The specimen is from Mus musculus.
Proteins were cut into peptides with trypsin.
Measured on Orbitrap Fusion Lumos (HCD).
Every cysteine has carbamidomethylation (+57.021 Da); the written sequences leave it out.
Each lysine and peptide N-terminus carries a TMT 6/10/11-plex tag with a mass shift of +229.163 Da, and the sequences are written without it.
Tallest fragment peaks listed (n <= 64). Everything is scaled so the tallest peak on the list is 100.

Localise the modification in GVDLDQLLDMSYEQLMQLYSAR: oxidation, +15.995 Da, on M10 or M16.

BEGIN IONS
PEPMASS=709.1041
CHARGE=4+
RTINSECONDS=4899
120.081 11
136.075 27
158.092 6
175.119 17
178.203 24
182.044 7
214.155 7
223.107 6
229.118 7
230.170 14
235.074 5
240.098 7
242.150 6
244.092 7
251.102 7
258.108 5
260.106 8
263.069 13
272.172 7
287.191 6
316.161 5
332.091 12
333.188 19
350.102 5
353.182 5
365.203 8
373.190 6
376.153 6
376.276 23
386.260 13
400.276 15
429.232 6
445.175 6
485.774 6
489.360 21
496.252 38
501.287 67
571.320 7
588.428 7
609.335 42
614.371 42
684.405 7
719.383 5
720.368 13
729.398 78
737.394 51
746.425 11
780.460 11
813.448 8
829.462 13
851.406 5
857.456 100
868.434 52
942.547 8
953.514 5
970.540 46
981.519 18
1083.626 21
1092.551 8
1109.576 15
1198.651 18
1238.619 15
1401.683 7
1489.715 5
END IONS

The assignment to M10 agrees with y7 at 868.434, y8 at 981.519 and y9 at 1109.576, while the assignment to M16 does not. The peptide is GVDLDQLLDM(ox)SYEQLMQLYSAR; the site is M10.

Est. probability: 99%
Peaks accounted for:
mz,ion
136.075,imm(Y)
158.092,y1-NH3
175.119,y1
214.155,int. QL-CO
223.107,int. SY-CO
229.118,int. DL
230.170,tag ion
235.074,int. M(ox)S
240.098,int. EQ-H2O
242.150,int. QL
244.092,int. DQ
251.102,int. SY
258.108,int. EQ
260.106,int. MQ
263.069,int. DM(ox)
287.191,b1
316.161,y3-NH3
332.091,int. DM(ox)S-H2O
333.188,y3
350.102,int. DM(ox)S
373.190,int. QLM
376.153,int. LDM(ox)
386.260,b2
496.252,y4
501.287,b3
609.335,y5
614.371,b4
719.383,y6-H2O
720.368,y6-NH3
729.398,b5
737.394,y6
829.462,a6
851.406,y7-NH3
857.456,b6
868.434,y7
942.547,a7
953.514,b7-NH3
970.540,b7
981.519,y8
1083.626,b8
1092.551,y9-NH3
1109.576,y9
1198.651,b9
1238.619,y10
1401.683,y11